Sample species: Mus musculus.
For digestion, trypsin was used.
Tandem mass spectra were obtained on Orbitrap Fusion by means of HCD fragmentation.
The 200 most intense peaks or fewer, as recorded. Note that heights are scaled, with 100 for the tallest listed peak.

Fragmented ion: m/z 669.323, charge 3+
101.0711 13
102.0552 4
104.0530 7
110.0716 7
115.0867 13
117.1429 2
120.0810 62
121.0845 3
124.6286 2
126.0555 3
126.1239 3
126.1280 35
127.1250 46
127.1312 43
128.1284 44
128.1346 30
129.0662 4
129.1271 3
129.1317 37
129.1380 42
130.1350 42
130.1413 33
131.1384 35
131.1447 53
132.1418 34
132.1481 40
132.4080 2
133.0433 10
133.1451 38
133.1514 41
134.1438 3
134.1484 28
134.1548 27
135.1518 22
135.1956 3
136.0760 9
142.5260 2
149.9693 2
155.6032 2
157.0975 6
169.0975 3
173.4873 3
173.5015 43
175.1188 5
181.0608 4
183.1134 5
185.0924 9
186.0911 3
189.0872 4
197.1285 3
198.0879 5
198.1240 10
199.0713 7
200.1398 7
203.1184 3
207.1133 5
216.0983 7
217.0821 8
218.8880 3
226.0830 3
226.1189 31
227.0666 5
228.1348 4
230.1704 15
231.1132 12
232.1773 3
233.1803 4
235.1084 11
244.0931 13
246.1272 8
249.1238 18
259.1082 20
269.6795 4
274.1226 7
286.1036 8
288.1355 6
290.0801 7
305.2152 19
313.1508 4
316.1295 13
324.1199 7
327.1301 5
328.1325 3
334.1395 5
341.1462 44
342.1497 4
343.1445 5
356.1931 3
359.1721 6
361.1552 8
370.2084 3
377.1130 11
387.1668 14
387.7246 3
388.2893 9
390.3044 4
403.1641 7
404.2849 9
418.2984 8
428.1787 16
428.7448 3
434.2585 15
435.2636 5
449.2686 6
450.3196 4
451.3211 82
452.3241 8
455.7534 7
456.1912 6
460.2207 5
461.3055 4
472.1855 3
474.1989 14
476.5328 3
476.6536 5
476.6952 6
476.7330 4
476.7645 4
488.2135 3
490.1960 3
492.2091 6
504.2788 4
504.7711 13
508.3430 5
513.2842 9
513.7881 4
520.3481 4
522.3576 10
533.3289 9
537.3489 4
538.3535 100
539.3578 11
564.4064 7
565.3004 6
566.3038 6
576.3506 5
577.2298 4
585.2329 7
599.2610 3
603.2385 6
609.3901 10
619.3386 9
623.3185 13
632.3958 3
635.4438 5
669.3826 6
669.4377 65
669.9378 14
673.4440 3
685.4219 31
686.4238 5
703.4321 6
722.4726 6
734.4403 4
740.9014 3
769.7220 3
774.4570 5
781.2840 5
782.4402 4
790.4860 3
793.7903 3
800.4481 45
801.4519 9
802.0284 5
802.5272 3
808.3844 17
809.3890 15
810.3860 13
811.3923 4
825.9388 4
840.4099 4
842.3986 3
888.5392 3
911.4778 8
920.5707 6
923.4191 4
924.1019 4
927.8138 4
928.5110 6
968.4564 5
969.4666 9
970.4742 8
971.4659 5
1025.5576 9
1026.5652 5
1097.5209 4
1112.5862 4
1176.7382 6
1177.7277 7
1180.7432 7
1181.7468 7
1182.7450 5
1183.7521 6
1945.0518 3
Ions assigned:
| m/z | ion |
|---|---|
| 101.0711 | immonium Q |
| 102.0552 | a1 |
| 120.0810 | immonium F |
| 121.0845 | immonium F iso1 |
| 126.1239 | reporter ion |
| 126.1280 | reporter ion |
| 127.1250 | reporter ion |
| 127.1312 | reporter ion |
| 128.1284 | reporter ion |
| 128.1346 | reporter ion |
| 129.0662 | internal GA |
| 129.1271 | reporter ion |
| 129.1317 | reporter ion |
| 129.1380 | reporter ion |
| 130.1350 | reporter ion |
| 130.1413 | reporter ion |
| 131.1384 | reporter ion |
| 131.1447 | reporter ion |
| 132.1418 | reporter ion |
| 132.1481 | reporter ion |
| 133.0433 | immonium C(cam) |
| 133.1451 | reporter ion |
| 133.1514 | reporter ion |
| 134.1438 | reporter ion |
| 134.1484 | reporter ion |
| 134.1548 | reporter ion |
| 135.1518 | reporter ion |
| 157.0975 | internal SP-CO |
| 185.0924 | internal SP |
| 189.0872 | internal SE-CO |
| 198.0879 | internal GAS-H2O |
| 198.1240 | internal PQ-CO |
| 199.0713 | internal SE-H2O |
| 207.1133 | internal FS-CO |
| 216.0983 | internal GAS |
| 217.0821 | internal SE |
| 226.1189 | internal PQ |
| 235.1084 | internal FS |
| 244.0931 | internal QD |
| 246.1272 | internal C(+57.02)I-CO |
| 249.1238 | a2 |
| 259.1082 | b2-H2O |
| 269.6795 | y2²⁺ |
| 274.1226 | internal C(+57.02)I |
| 290.0801 | internal EC(+57.02) |
| 305.2152 | cleaved tag |
| 313.1508 | internal SPQ |
| 316.1295 | b3-H2O |
| 334.1395 | b3 |
| 341.1462 | internal PQD |
| 342.1497 | internal PQD iso1 |
| 343.1445 | internal C(+57.02)IS-H2O |
| 361.1552 | internal C(+57.02)IS |
| 377.1130 | internal SEC(+57.02) |
| 387.1668 | b4-H2O |
| 403.1641 | internal EC(+57.02)I |
| 428.1787 | internal SPQD |
| 451.3211 | y1 |
| 452.3241 | y1 iso1 |
| 455.7534 | y5-H2O²⁺ |
| 474.1989 | b5-H2O |
| 488.2135 | internal PQDF |
| 490.1960 | internal SEC(+57.02)I |
| 492.2091 | b5 |
| 504.2788 | y6-H2O²⁺ |
| 504.7711 | y6-NH3²⁺ |
| 513.2842 | y6²⁺ |
| 513.7881 | y6²⁺ iso1 |
| 520.3481 | y2-H2O |
| 538.3535 | y2 |
| 539.3578 | y2 iso1 |
| 603.2385 | b6-H2O |
| 685.4219 | y3 |
| 686.4238 | y3 iso1 |
| 781.2840 | b7 |
| 782.4402 | y4-H2O |
| 800.4481 | y4 |
| 801.4519 | y4 iso1 |
| 911.4778 | y5-NH3 |
| 928.5110 | y5 |
| 1025.5576 | y6 |
| 1026.5652 | y6 iso1 |
| 1112.5862 | y7 |
Best candidate: EFGASEC(+57.02)ISPQDFSK(+304.21) [firm, 99%]
Mods: carbamidomethylation on C7 and a TMTpro tag on K15 | Calculated monoisotopic mass: 2004.9423 Da | Matched intensity: 68% | Cleavages seen: 10 of 14 | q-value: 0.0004 | Measured neutral mass: 2004.947 Da | Residues the ladder does not order: E1-G3, A4-S5, E6-C7